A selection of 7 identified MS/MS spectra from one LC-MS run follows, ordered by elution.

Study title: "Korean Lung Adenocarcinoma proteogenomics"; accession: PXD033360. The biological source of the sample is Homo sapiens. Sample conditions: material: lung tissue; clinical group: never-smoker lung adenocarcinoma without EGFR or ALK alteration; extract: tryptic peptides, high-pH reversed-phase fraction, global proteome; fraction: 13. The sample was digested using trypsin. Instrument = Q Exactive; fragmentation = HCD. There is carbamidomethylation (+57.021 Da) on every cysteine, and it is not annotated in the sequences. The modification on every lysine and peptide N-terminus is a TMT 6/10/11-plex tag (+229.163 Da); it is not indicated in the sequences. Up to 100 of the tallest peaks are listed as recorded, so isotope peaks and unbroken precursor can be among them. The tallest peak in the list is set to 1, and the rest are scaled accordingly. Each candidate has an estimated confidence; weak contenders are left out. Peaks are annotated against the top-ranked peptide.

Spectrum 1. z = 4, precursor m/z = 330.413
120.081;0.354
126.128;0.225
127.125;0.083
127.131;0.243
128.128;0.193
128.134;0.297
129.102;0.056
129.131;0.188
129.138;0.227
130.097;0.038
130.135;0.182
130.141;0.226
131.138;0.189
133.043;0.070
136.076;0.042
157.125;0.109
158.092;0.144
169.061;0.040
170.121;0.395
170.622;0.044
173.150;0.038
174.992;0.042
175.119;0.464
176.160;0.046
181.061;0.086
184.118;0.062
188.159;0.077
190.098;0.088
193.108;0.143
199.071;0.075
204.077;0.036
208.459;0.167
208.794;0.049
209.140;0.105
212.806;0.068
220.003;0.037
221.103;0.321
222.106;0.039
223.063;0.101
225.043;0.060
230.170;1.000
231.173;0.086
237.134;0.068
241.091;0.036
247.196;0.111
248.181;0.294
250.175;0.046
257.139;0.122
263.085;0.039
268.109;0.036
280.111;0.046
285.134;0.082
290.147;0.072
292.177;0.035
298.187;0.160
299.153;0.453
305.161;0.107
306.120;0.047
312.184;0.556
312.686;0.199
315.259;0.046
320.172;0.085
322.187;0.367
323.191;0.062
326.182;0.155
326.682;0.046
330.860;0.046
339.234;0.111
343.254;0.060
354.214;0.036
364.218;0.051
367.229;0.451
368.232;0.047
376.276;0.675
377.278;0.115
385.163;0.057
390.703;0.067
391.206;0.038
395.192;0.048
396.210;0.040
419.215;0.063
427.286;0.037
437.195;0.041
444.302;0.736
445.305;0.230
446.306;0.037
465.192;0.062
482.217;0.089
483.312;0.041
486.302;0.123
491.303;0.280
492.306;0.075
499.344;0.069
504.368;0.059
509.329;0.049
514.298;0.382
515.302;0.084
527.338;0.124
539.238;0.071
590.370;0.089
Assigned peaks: 120.081: Imm-F, 126.128: tag reporter, 127.125: tag reporter, 127.131: tag reporter, 128.128: tag reporter, 128.134: tag reporter, 129.131: tag reporter, 129.138: tag reporter, 130.135: tag reporter, 130.141: tag reporter, 131.138: tag reporter, 133.043: Imm-C(cam), 158.092: y1-17, 175.119: y1, 184.118: b1^2, 230.170: intact tag, 231.173: intact tag isotope, 305.161: y2-17, 322.187: y2, 323.191: y2 isotope, 326.182: b3^2, 326.682: b3^2 isotope, 339.234: a1, 367.229: b1, 368.232: b1 isotope, 390.703: b4^2, 391.206: b4^2 isotope, 419.215: b5^2, 465.192: y3-17, 482.217: y3, 486.302: a2, 514.298: b2, 515.302: b2 isotope, 539.238: y4
Top candidate: HFHEGCFR
Chance of being right: 99%

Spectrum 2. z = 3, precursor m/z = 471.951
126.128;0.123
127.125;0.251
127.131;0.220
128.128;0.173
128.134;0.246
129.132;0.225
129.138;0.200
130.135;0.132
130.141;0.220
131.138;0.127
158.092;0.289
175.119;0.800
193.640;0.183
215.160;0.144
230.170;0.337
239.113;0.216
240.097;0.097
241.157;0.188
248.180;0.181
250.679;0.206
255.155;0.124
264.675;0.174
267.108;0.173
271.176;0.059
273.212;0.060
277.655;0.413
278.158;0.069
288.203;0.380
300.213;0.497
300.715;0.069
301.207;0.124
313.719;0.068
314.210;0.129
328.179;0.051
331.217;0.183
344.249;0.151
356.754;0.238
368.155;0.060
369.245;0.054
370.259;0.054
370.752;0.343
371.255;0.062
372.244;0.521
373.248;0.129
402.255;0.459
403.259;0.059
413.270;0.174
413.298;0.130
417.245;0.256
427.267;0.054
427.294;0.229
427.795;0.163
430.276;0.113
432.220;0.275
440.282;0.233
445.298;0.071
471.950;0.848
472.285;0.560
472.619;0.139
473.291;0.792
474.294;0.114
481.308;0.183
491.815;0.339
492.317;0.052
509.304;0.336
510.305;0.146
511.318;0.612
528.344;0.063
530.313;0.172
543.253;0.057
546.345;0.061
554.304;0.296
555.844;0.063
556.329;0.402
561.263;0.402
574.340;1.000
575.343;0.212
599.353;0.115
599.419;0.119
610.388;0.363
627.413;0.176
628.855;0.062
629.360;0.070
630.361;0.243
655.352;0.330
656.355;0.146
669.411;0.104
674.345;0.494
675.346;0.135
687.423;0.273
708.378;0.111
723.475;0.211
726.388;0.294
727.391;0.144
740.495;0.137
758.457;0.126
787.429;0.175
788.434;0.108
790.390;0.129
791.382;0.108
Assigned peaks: 126.128: tag reporter, 127.125: tag reporter, 127.131: tag reporter, 128.128: tag reporter, 128.134: tag reporter, 129.132: tag reporter, 129.138: tag reporter, 130.135: tag reporter, 130.141: tag reporter, 131.138: tag reporter, 158.092: y1-17, 175.119: y1, 193.640: b1^2, 230.170: intact tag, 264.675: b3^2, 314.210: b4^2, 370.752: b5^2, 371.255: b5^2 isotope, 427.294: b6^2, 427.795: b6^2 isotope, 432.220: y3, 440.282: b2-17, 471.950: precursor^3, 472.285: precursor^3 isotope, 472.619: precursor^3 2nd isotope, 491.815: b7^2, 492.317: b7^2 isotope, 511.318: b3-17, 528.344: b3, 543.253: y4-18, 555.844: b8^2, 561.263: y4, 599.419: a4, 610.388: b4-17, 627.413: b4, 674.345: y5, 675.346: y5 isotope, 723.475: b5-17, 740.495: b5, 787.429: y6, 788.434: y6 isotope
Top candidate: RAAVLLEQER
Chance of being right: 99%

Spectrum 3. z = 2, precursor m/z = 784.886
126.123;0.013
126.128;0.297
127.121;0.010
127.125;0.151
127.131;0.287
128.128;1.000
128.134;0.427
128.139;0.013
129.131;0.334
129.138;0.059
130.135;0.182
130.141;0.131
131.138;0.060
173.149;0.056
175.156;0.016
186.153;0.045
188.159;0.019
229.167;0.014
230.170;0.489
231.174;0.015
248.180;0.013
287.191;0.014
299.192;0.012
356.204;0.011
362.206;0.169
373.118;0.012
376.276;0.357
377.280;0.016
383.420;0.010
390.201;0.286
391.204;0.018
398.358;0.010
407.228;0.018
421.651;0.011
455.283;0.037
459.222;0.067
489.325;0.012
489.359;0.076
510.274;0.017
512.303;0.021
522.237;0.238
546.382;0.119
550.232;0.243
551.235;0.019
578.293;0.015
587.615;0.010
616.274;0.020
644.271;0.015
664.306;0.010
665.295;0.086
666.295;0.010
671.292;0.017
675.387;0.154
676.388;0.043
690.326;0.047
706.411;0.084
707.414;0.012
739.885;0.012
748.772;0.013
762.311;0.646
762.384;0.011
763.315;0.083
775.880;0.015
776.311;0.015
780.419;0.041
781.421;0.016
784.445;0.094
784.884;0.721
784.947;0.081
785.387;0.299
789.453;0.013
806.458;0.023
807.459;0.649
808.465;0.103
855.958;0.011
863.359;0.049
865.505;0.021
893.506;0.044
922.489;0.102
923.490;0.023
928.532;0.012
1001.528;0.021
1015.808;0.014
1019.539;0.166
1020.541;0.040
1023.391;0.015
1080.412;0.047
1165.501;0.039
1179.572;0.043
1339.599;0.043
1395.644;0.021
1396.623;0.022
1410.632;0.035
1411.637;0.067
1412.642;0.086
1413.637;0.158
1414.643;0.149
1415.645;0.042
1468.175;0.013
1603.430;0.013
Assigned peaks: 126.123: tag reporter, 126.128: tag reporter, 127.121: tag reporter, 127.125: tag reporter, 127.131: tag reporter, 128.128: tag reporter, 128.134: tag reporter, 128.139: tag reporter, 129.131: tag reporter, 129.138: tag reporter, 130.135: tag reporter, 130.141: tag reporter, 131.138: tag reporter, 230.170: intact tag, 231.174: intact tag isotope, 362.206: a1, 373.118: int(CPD), 376.276: y1, 377.280: y1 isotope, 390.201: b1, 391.204: b1 isotope, 489.359: y2, 510.274: y7^2, 522.237: a2, 546.382: y3, 550.232: b2, 551.235: b2 isotope, 644.271: int(PDTCGI), 706.411: y4, 707.414: y4 isotope, 762.311: b4, 763.315: b4 isotope, 775.880: precursor-18^2, 784.884: precursor^2, 785.387: precursor^2 isotope, 789.453: y5-18, 807.459: y5, 808.465: y5 isotope, 863.359: b5, 922.489: y6, 923.490: y6 isotope, 1001.528: y7-18, 1019.539: y7, 1020.541: y7 isotope, 1023.391: b6, 1080.412: b7, 1179.572: y8
Top candidate: CCPDTCGIK
Chance of being right: 99%

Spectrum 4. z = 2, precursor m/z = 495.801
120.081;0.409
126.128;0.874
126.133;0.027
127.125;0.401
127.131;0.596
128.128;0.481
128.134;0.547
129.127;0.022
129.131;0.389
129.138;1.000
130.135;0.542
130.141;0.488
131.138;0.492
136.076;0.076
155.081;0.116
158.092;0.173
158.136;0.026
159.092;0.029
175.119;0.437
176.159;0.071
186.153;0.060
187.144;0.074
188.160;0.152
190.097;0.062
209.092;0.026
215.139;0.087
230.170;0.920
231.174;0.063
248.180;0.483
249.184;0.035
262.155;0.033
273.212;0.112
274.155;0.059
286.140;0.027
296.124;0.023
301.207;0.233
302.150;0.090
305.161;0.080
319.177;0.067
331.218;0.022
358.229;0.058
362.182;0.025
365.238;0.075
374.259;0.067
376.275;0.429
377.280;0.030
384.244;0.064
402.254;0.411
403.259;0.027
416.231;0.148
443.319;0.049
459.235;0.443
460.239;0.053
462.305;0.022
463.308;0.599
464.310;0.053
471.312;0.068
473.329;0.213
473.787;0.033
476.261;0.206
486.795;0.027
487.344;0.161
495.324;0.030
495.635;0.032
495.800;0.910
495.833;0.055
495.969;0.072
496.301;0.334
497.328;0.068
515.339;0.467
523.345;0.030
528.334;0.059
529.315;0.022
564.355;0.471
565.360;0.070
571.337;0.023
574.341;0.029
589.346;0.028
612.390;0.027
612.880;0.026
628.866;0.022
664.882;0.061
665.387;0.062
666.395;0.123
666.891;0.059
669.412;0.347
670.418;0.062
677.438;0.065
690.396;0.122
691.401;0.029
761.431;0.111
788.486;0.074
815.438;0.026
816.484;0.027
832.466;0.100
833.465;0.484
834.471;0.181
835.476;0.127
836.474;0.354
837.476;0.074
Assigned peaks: 120.081: Imm-F, 126.128: tag reporter, 126.133: tag reporter, 127.125: tag reporter, 127.131: tag reporter, 128.128: tag reporter, 128.134: tag reporter, 129.127: tag reporter, 129.131: tag reporter, 129.138: tag reporter, 130.135: tag reporter, 130.141: tag reporter, 131.138: tag reporter, 158.092: y1-17, 175.119: y1, 230.170: intact tag, 231.174: intact tag isotope, 273.212: a1, 301.207: b1, 302.150: int(PGF), 305.161: y2-17, 362.182: y3-17, 374.259: a2, 384.244: b2-18, 402.254: b2, 403.259: b2 isotope, 459.235: y4-17, 460.239: y4-17 isotope, 476.261: y4, 486.795: precursor-18^2, 487.344: a3, 495.800: precursor^2, 496.301: precursor^2 isotope, 515.339: b3, 589.346: y5, 612.390: b4, 669.412: b5, 670.418: b5 isotope, 690.396: y6, 691.401: y6 isotope, 788.486: a6, 816.484: b6
Top candidate: ATLPGFR
Chance of being right: 99%

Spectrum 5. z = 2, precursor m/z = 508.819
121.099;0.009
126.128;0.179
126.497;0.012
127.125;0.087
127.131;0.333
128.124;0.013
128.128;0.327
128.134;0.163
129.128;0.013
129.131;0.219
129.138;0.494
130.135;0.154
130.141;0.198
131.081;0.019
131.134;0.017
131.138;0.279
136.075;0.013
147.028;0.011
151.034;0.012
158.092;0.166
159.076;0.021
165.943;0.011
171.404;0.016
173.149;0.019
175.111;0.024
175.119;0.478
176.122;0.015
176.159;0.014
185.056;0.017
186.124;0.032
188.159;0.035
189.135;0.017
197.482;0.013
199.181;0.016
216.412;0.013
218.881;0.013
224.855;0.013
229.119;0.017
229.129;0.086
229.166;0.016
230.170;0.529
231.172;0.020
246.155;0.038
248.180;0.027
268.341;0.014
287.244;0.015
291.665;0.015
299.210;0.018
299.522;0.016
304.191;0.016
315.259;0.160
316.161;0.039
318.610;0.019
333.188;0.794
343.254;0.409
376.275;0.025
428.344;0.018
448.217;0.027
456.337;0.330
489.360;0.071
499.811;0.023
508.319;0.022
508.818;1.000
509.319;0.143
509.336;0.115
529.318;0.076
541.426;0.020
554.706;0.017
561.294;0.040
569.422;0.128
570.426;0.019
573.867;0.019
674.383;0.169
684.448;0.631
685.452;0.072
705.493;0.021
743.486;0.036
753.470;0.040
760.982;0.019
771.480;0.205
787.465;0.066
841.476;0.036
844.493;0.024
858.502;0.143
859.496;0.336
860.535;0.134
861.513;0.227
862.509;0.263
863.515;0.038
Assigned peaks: 126.128: tag reporter, 127.125: tag reporter, 127.131: tag reporter, 128.124: tag reporter, 128.128: tag reporter, 128.134: tag reporter, 129.128: tag reporter, 129.131: tag reporter, 129.138: tag reporter, 130.135: tag reporter, 130.141: tag reporter, 131.081: int(SA-28), 131.134: tag reporter, 131.138: tag reporter, 158.092: y1-17, 159.076: int(SA), 175.119: y1, 176.122: y1 isotope, 229.119: int(LD), 229.129: y2-17, 230.170: intact tag, 231.172: intact tag isotope, 246.155: y2, 315.259: a1, 316.161: y3-17, 333.188: y3, 343.254: b1, 428.344: a2, 448.217: y4, 456.337: b2, 499.811: precursor-18^2, 508.818: precursor^2, 509.319: precursor^2 isotope, 541.426: a3, 561.294: y5, 569.422: b3, 570.426: b3 isotope, 674.383: y6, 684.448: b4, 685.452: b4 isotope, 743.486: a5, 753.470: b5-18, 771.480: b5
Top candidate: LILDSAR
Chance of being right: 99%

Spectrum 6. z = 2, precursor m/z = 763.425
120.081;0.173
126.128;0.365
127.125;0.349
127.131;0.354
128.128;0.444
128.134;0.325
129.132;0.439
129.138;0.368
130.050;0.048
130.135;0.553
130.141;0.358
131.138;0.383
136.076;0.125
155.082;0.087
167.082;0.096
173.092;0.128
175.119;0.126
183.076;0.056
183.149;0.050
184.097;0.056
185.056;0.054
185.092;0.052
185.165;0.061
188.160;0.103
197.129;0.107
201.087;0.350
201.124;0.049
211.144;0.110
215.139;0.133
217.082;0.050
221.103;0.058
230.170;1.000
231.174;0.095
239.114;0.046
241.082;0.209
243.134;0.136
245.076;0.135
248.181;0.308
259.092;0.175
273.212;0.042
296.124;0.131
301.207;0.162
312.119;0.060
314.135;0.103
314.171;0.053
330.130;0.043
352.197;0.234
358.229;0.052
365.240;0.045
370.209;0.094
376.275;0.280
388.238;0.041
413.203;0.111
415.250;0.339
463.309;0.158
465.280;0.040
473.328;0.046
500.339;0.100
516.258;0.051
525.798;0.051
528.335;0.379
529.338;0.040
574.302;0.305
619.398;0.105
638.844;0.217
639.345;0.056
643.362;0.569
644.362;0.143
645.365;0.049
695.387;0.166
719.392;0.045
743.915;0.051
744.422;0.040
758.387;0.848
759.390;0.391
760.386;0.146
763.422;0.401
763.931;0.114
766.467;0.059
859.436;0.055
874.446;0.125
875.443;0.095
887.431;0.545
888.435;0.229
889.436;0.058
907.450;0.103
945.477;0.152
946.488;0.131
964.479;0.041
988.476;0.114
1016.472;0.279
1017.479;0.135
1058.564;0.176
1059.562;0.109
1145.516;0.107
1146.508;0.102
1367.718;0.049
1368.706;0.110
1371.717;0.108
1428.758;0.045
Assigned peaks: 120.081: Imm-F, 126.128: tag reporter, 127.125: tag reporter, 127.131: tag reporter, 128.128: tag reporter, 128.134: tag reporter, 129.132: tag reporter, 129.138: tag reporter, 130.135: tag reporter, 130.141: tag reporter, 131.138: tag reporter, 230.170: intact tag, 231.174: intact tag isotope, 376.275: y1, 388.238: b2, 463.309: y2, 574.302: b4, 619.398: y4, 763.422: precursor^2, 766.467: y5, 907.450: b6, 964.479: b7
Top candidate: GTADWFGVSK
Chance of being right: 90%

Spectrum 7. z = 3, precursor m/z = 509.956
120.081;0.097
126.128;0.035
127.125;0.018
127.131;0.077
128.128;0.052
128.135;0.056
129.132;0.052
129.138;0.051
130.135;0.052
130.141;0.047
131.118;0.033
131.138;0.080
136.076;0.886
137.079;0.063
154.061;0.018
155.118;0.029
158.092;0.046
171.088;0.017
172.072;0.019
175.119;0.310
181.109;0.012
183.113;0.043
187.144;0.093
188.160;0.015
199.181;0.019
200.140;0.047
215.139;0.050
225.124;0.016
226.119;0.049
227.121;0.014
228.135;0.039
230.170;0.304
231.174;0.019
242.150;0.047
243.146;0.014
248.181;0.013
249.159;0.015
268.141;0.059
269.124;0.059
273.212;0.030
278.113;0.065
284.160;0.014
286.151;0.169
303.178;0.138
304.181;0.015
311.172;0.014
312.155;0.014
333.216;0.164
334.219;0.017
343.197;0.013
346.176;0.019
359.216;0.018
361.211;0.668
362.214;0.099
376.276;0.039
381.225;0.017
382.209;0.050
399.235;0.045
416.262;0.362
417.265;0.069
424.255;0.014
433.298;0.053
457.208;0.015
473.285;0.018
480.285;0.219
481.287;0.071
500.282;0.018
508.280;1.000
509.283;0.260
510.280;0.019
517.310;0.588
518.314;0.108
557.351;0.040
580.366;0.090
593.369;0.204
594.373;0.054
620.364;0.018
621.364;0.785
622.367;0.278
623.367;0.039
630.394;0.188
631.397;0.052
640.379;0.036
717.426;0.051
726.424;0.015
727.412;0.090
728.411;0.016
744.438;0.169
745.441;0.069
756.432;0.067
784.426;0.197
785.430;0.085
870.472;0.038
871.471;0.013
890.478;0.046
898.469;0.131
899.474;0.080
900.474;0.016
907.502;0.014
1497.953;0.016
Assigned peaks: 120.081: Imm-F, 126.128: tag reporter, 127.125: tag reporter, 127.131: tag reporter, 128.128: tag reporter, 128.135: tag reporter, 129.132: tag reporter, 129.138: tag reporter, 130.135: tag reporter, 130.141: tag reporter, 131.138: tag reporter, 136.076: Imm-Y, 137.079: Imm-Y isotope, 158.092: y1-17, 175.119: y1, 187.144: int(LT-28), 200.140: int(NL-28), 215.139: int(LT), 228.135: int(NL), 230.170: intact tag, 231.174: intact tag isotope, 242.150: int(LQ), 278.113: int(YN), 286.151: y2-17, 303.178: y2, 304.181: y2 isotope, 333.216: a1, 334.219: a1 isotope, 343.197: int(TLQ), 361.211: b1, 362.214: b1 isotope, 399.235: y3-17, 416.262: y3, 417.265: y3 isotope, 480.285: a2, 481.287: a2 isotope, 500.282: y4-17, 508.280: b2, 509.283: b2 isotope, 517.310: y4, 518.314: y4 isotope, 593.369: a3, 594.373: a3 isotope, 621.364: b3, 622.367: b3 isotope, 623.367: b3 2nd isotope, 630.394: y5, 631.397: y5 isotope, 726.424: y6-18, 727.412: y6-17, 728.411: y6-17 isotope, 744.438: y6, 745.441: y6 isotope, 756.432: a4, 784.426: b4, 785.430: b4 isotope, 870.472: a5, 871.471: a5 isotope, 890.478: y7-17, 898.469: b5, 899.474: b5 isotope, 900.474: b5 2nd isotope, 907.502: y7
Top candidate: MFLYNLTLQR
Chance of being right: 99%